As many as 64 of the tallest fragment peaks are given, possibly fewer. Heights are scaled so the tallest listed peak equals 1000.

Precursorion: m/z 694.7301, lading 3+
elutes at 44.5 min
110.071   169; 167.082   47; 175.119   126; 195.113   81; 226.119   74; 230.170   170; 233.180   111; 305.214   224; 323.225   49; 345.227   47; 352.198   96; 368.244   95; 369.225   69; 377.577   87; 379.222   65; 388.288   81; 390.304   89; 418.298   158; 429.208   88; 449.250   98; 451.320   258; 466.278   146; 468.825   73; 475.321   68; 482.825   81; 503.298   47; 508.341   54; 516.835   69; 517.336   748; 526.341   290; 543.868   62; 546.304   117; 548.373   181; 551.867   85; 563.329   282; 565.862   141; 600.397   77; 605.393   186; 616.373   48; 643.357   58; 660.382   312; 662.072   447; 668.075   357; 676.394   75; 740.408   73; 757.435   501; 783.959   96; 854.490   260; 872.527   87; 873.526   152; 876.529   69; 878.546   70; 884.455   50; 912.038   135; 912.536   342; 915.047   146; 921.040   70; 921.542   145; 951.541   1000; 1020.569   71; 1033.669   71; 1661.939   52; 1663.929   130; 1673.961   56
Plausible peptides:
1. [+304.2071]-LGGK[+304.2071]S[+79.9663]PPPPPPPPR 99%
Modified residues: a TMTpro tag on the N-terminus, a TMTpro tag on K4 and phosphorylation on S5
Elemental formula: C81[13C]14H155N20[15N]4O25P
Calculated monoisotopic mass: 2081.1684 Da
Precursor error: +0.0 ppm
From protein: Sickle tail protein homolog (KIAA1217, Q5T5P2)
Precursor neutral mass: 2081.168 Da
Order not fixed by the main ion series: G3-K4
Peak assignments: y1 (175.12), internal-PP (195.11), whole tag (305.21), y3-NH3 (352.20), y3 (369.23), y7++ (379.22), a1 (390.30), b1 (418.30), y4-NH3 (449.25), y4 (466.28), b2 (475.32), b4++ (482.83), b5-H3PO4++ (517.34), y5-NH3 (546.30), y5 (563.33), b6-H3PO4++ (565.86), y6-NH3 (643.36), y6 (660.38), precursor-H3PO4+++ (662.07), y7-NH3 (740.41), y7 (757.44), y13-H3PO4++ (783.96), y8 (854.49), y9 (951.54), y10-H3PO4 (1020.57), b5-H3PO4 (1033.67)

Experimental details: The biological material was derived from Homo sapiens. Enzyme used for proteolysis: trypsin. Instrument: Orbitrap Exploris 480, HCD.